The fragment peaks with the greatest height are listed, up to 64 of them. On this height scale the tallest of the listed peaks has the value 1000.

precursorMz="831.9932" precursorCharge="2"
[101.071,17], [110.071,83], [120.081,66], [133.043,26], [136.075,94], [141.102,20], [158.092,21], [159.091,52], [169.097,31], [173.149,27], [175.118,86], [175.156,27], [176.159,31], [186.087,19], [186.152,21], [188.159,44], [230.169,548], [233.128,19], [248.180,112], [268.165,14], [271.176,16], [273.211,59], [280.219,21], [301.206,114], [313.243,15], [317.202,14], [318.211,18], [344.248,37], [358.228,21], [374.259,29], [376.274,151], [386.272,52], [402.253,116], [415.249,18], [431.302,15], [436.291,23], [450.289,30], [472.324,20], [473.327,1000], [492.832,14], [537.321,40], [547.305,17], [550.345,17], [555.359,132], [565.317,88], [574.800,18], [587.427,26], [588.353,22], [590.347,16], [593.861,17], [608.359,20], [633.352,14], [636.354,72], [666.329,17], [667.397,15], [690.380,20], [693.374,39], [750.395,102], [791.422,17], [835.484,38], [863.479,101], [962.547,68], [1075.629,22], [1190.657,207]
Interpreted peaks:
y1: 376.274
y2: 473.327
y3: 588.353
b1: 301.206
b2: 402.253
b3: 565.317
b4: 636.354
b5: 693.374
b6: 750.395
b7: 863.479
b8: 962.547
b9: 1075.629
b10: 1190.657
b3-H2O: 547.305
a1: 273.211
a2: 374.259
a3: 537.321
a4: 608.359
a7: 835.484
internal AGG: 186.087
immonium Y: 136.075
intact tag: 230.169
Best hit: (tmt)-ATYAGGLVLDPK(tmt)
Posterior probability: 99%
Modified residues: a TMT 6/10/11-plex tag on the N-terminus and a TMT 6/10/11-plex tag on K12; Formula: C71[13C]8H129N15[15N]2O21; Monoisotopic mass: 1661.9758 Da; Precursor mass error: -2.4 ppm; Intensity explained: 69%; Backbone bonds with an ion: 11 of 11; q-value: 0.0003; Protein: DNA polymerase alpha catalytic subunit (Pola1, P33609); Organism: Mus musculus

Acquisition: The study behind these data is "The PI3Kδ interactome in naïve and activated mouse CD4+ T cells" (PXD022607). The biological material was derived from Mus musculus. Experimental condition: material: CD4+ T cell blasts; extract: streptavidin affinity purification; mixed: p110δ-AviTag vs control pull-down, unstimulated vs TCR-stimulated. Protease used: trypsin. Instrument: Q Exactive Plus (fragmentation by HCD).